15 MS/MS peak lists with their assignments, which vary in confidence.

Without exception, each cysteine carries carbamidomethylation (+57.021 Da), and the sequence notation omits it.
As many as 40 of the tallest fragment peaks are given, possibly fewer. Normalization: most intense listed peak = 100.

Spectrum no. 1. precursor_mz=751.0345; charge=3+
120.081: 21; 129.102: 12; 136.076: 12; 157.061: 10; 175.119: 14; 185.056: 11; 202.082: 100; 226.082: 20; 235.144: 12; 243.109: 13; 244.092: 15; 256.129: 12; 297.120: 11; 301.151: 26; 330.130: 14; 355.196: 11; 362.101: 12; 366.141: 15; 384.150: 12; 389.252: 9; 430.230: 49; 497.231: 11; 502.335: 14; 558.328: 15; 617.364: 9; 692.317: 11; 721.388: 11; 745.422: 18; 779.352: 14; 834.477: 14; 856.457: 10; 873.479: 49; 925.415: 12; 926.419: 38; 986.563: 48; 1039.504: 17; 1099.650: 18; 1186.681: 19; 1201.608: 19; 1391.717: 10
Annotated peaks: -
Peptide call: no reliable match

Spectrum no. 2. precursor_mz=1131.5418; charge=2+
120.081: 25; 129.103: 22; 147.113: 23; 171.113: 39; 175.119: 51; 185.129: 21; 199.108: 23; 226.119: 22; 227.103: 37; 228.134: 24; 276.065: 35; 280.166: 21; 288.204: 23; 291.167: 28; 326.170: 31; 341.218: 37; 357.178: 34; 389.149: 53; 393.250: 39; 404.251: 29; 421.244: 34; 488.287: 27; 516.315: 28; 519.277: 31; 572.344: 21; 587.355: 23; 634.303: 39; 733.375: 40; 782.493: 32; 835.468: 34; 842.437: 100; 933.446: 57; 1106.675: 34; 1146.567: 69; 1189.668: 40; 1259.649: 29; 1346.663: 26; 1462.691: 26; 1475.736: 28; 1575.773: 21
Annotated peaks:
147.113	y1
291.167	y3
404.251	y4
519.277	y5
634.303	y6
733.375	y7
1146.567	y11
1259.649	y12
1475.736	y14
171.113	b2
129.103	y1-H2O
357.178	EQV internal
389.149	LCD internal
Peptide call: VALCDIDSEIGEQVVDDLGSK (prob. 99%)

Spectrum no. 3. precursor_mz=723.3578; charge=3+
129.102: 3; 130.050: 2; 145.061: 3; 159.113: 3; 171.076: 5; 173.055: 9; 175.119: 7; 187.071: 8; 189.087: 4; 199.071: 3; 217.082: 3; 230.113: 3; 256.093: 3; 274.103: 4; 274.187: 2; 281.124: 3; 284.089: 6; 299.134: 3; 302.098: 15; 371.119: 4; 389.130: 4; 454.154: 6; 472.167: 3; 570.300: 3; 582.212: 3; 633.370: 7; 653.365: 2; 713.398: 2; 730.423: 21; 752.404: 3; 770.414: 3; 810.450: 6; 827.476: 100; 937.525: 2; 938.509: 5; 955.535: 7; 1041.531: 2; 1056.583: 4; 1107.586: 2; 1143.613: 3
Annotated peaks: -
Peptide call: unassigned

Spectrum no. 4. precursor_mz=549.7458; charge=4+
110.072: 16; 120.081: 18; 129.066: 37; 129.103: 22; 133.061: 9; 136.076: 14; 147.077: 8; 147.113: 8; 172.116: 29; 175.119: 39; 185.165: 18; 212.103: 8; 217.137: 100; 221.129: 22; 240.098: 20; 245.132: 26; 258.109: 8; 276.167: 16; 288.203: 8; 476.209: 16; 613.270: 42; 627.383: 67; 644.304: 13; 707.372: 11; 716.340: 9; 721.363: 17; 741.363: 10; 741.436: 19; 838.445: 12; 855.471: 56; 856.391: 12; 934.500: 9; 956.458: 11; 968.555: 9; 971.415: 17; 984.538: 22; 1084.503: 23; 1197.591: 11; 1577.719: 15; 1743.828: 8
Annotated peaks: -
Peptide call: no confident match

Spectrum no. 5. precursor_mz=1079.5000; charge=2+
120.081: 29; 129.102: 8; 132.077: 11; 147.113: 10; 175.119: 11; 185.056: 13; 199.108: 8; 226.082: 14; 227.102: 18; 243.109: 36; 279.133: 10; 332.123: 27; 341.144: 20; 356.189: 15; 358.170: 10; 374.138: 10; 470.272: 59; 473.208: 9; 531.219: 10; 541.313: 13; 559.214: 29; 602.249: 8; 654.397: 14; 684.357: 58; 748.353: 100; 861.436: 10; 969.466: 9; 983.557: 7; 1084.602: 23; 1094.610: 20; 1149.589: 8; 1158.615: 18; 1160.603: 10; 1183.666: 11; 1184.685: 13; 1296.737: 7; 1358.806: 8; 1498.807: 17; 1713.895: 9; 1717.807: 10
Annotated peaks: -
Peptide call: unidentified

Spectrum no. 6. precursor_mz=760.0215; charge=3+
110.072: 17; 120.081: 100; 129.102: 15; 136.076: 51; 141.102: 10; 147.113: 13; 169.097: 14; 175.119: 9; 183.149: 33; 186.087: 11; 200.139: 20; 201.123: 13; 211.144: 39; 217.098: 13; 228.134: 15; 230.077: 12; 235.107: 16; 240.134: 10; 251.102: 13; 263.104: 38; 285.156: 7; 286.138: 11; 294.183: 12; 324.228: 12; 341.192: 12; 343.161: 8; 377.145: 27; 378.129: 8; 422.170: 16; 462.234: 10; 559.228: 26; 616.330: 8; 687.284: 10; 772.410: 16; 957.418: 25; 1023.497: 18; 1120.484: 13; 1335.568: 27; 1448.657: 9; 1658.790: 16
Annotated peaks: -
Peptide call: unassigned

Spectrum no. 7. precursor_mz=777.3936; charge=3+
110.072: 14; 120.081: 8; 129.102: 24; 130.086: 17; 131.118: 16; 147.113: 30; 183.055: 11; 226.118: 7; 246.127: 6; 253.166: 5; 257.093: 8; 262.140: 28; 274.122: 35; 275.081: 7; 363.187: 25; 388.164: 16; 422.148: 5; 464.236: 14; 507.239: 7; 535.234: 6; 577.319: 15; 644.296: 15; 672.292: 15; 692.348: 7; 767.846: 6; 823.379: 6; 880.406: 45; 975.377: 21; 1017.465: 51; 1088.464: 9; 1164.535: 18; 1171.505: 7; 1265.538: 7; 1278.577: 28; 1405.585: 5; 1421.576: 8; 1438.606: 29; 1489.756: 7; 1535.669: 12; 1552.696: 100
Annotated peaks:
147.113	y1
262.140	y2
363.187	y3
129.102	y1-H2O
130.086	y1-NH3
644.296	y11-NH3++
110.072	immonium H
120.081	immonium F
Peptide call: GKYLELHNALGFQHEVMTDK (prob. 60%); other (prob. 40%)

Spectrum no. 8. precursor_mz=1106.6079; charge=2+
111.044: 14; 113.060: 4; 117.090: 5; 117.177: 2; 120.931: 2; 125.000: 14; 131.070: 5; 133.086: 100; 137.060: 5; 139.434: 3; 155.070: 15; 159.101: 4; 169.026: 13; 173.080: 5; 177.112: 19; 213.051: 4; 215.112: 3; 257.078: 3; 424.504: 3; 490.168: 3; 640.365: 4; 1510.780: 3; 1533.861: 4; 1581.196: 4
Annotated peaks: -
Peptide call: unassigned

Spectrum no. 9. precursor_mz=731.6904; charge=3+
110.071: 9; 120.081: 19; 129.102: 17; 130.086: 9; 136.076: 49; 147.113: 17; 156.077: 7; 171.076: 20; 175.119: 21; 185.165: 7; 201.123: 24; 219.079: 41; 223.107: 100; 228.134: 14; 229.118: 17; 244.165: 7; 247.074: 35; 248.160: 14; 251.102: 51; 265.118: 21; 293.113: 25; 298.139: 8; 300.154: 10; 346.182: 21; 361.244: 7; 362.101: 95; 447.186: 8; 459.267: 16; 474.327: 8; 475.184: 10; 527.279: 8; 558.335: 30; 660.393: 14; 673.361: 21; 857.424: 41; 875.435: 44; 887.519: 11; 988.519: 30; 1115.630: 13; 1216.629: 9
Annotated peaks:
147.113	y1
293.113	b2
129.102	y1-H2O
130.086	y1-NH3
265.118	a2
110.071	immonium H
136.076	immonium Y
Peptide call: YEVLSTEEIVQHMVDCIK (prob. 30%); other (prob. 70%)

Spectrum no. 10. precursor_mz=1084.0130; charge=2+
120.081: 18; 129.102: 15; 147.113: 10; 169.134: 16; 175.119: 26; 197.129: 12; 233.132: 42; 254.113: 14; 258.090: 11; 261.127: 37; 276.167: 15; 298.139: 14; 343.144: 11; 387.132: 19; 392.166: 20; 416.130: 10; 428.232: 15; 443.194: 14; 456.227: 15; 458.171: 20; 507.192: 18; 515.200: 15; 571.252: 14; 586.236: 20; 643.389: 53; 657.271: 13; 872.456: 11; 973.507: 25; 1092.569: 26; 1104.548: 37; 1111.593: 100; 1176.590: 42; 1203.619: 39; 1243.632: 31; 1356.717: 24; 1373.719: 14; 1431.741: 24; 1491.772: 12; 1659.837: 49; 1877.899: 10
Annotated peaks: -
Peptide call: none found

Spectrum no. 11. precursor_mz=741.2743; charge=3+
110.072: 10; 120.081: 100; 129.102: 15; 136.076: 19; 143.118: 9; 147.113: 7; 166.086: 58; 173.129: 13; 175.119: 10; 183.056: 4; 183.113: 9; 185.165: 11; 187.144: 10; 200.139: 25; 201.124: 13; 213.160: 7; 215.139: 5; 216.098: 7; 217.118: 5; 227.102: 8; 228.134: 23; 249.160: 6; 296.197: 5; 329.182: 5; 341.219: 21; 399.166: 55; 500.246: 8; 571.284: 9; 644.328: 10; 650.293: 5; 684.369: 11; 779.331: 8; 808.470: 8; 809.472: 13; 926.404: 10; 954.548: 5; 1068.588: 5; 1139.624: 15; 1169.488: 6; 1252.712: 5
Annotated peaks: -
Peptide call: none found

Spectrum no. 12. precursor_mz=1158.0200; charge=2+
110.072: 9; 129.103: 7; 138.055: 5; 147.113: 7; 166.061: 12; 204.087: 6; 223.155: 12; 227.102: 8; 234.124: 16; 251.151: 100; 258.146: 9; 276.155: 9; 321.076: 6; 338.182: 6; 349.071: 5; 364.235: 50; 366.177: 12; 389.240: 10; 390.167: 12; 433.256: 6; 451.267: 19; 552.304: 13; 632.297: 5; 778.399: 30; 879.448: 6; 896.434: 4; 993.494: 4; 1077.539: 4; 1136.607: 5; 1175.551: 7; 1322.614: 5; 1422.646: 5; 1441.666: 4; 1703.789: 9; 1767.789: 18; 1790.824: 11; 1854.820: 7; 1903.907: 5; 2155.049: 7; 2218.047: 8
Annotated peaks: -
Peptide call: none found

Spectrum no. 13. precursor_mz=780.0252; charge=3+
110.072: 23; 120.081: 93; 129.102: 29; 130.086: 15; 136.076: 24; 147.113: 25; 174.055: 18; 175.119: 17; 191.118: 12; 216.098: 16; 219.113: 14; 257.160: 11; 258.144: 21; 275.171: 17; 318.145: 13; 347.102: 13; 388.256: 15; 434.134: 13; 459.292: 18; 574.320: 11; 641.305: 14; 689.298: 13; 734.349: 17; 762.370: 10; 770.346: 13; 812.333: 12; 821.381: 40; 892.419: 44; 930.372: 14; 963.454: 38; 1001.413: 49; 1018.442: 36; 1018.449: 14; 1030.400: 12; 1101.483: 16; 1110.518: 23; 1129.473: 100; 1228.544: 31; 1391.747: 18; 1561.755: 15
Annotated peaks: -
Peptide call: not identified

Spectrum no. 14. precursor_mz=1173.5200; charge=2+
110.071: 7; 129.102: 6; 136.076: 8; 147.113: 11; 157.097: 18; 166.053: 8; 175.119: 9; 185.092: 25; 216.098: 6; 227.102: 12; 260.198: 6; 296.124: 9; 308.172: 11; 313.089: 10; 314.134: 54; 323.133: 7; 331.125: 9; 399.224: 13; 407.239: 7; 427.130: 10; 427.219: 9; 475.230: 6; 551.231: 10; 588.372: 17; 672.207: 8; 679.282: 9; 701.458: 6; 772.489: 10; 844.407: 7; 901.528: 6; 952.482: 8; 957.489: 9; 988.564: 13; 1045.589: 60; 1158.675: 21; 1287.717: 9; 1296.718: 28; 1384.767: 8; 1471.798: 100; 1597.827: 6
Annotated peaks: -
Peptide call: no peptide assigned

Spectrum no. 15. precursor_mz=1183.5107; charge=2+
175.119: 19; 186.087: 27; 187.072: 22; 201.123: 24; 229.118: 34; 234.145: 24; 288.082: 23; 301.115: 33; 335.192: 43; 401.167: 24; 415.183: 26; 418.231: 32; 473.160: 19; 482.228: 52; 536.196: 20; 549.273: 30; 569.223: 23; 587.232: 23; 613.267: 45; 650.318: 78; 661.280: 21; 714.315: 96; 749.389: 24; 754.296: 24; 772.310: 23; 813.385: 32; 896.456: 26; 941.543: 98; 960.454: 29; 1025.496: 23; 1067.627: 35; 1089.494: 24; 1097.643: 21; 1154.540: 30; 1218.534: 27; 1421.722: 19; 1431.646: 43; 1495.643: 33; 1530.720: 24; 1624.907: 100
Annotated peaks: -
Peptide call: unidentified

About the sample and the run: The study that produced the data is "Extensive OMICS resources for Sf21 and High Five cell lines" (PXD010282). Species listed for the study: Spodoptera frugiperda and Trichoplusia ni. The peptides come from proteins digested with trypsin. Charge deconvolution was applied to those fragments whose charge was readable.